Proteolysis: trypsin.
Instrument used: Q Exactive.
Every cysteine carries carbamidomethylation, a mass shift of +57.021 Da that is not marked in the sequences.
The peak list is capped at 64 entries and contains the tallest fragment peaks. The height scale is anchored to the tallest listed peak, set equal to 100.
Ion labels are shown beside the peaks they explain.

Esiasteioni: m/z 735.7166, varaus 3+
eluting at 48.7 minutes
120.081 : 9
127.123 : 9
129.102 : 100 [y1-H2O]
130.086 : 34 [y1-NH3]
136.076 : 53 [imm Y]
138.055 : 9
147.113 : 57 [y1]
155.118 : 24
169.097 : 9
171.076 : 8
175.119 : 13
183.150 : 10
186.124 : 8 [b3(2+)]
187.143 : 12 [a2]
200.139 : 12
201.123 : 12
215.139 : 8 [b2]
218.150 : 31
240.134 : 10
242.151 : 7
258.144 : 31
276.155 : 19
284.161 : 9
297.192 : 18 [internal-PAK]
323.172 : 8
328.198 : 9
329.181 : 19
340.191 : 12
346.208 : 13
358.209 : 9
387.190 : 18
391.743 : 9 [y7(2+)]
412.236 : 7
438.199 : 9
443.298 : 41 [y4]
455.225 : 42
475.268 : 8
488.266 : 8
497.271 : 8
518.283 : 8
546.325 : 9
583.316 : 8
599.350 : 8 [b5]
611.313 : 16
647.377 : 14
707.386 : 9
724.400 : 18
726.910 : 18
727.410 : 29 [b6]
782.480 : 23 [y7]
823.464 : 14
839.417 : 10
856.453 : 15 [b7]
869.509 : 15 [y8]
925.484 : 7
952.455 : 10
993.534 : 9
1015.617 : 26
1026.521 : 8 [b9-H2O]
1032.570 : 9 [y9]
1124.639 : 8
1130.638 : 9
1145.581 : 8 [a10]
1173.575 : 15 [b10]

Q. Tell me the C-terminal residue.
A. Lysine (K)

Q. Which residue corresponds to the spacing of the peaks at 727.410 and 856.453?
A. The spacing comes out at 129.043. That corresponds to glutamate (E), residue mass 129.043.

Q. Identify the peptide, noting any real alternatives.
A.
#1 TIRDIQESTEYSPLEPAKK [98%]

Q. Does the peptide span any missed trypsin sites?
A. Cleavage was missed after R3 and K18, for a total of 2.

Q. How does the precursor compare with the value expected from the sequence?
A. -2.0 ppm, based on a calculated m/z of 735.7181.

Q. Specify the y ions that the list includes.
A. y1, y4, y7, y8 and y9.

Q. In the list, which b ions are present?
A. b2, b3, b5, b6, b7 and b10.